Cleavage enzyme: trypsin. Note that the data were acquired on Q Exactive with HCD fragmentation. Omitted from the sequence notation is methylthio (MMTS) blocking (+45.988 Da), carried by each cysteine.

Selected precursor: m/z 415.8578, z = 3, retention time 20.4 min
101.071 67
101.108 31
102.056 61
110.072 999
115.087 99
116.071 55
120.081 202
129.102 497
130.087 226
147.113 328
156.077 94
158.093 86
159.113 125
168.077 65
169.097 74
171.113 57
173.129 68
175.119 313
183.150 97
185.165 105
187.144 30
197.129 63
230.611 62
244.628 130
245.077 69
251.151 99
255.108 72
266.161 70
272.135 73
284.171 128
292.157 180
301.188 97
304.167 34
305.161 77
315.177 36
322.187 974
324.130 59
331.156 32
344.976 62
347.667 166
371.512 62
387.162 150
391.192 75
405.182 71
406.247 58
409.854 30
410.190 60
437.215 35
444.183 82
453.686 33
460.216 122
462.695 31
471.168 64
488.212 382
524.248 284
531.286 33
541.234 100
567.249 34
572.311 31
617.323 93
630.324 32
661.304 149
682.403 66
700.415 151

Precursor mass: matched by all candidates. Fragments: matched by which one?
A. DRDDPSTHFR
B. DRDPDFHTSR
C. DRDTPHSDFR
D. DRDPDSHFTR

Candidate C, DRDTPHSDFR. Tally of matched b and y ions: 5 for A, 3 for B, 11 for C and 3 for D.

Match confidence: 0.99
Fragment ions:
Imm-H 110.072
y2 322.187
b4 488.212
y1 175.119
y4 524.248
Imm-F 120.081
b3 387.162
y5 661.304
a4 460.216
y1-NH3 158.093
y2-NH3 305.161
b2 272.135
b2-NH3 255.108
b7(2+) 405.182
y3 437.215
b5-H2O 567.249
b8-H2O(2+) 453.686
y5(2+) 331.156
b8(2+) 462.695
prec-H2O(3+) 409.854